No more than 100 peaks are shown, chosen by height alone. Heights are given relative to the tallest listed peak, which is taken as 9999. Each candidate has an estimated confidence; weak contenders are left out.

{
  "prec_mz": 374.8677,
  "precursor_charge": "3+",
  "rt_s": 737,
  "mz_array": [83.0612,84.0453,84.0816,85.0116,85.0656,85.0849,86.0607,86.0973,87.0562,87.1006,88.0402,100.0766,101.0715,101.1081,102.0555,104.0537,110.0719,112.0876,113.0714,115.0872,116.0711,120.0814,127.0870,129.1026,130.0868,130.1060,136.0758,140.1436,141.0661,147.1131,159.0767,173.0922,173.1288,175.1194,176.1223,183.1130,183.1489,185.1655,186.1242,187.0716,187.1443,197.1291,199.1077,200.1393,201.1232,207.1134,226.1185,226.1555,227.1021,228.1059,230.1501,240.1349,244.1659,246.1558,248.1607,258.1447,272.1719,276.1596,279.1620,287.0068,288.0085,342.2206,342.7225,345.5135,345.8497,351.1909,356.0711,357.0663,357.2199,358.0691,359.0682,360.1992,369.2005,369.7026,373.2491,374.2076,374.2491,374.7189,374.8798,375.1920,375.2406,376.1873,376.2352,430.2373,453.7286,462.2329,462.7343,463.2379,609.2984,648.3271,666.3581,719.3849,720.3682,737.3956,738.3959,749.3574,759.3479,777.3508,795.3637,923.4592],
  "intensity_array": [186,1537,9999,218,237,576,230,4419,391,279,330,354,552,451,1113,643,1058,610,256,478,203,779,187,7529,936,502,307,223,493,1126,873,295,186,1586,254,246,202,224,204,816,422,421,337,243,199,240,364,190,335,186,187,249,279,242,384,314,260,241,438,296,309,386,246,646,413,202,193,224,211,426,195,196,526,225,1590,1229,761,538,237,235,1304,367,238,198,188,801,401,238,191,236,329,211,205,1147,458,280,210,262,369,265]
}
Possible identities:
- AKGEADRFTK | 0.90
Formula: C48H79N15O16; Calculated monoisotopic mass: 1121.5829 Da; Matched intensity: 50%; Backbone bonds with an ion: 6 of 9; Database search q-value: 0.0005; Neutral mass: 1121.581 Da
Annotation:
ion	m/z
imm. E-H2O	84.0453
imm. K-NH3	84.0816
imm. K-NH3+i	85.0849
imm. D	88.0402
imm. K	101.1081
imm. E	102.0555
imm. R-NH3	112.0876
y2-NH3^2	116.0711
imm. F	120.0814
y1-H2O	129.1026
y1-NH3	130.0868
y1-H2O+i	130.1060
y1	147.1131
b2-NH3	183.1130
b2	200.1393
y2-H2O	230.1501
b3-NH3	240.1349
y2	248.1607
y9^3	351.1909
y6-H2O^2	360.1992
y6^2	369.2005
y6^2+i	369.7026
y8^2	462.2329
y8^2+i	462.7343
y8^2+2i	463.2379
y5	666.3581
y6-H2O	719.3849
y6-NH3	720.3682
y6	737.3956
y6+i	738.3959
y8	923.4592

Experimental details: Digestion enzyme: trypsin. MS2 spectra: HCD, acquired on Q Exactive HF.